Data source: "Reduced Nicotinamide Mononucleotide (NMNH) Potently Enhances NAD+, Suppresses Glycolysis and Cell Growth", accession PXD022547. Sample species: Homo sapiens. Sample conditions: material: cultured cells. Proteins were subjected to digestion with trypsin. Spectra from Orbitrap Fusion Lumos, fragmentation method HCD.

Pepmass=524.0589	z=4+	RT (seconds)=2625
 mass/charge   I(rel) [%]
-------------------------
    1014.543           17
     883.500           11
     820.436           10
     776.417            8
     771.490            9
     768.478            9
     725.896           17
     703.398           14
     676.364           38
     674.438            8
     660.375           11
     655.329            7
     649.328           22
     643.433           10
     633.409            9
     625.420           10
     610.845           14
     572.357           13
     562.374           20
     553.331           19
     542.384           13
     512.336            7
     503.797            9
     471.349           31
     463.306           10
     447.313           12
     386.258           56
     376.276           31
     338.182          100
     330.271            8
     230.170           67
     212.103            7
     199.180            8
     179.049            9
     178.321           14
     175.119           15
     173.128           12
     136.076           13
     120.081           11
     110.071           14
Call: IK[TMT6plex]ATVMDVK[TMT6plex]PVDYR [0.99]
Molecular formula: C89[13C]8H163N21[15N]2O25S | Calculated mass: 2092.2120 Da | Mass error: -2.6 ppm | Explained intensity: 57% | Cleavages seen: 10 of 13 | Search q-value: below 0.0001 | Observed mass: 2092.206 Da | Residues the ladder does not order: I1-K2, P10-D12
Fragment annotation:
- 175.119: y1
- 338.182: y2
- 649.328: y5
- 503.797: y6 2+
- 553.331: y7 2+
- 610.845: y8 2+
- 676.364: y9 2+
- 725.896: y10 2+
- 776.417: y11 2+
- 471.349: b2
- 542.384: b3
- 643.433: b4
- 625.420: b4-H2O
- 572.357: int(DVK[TMT6plex])
- 703.398: int(MDVK[TMT6plex])
- 136.076: imm Y
- 230.170: whole tag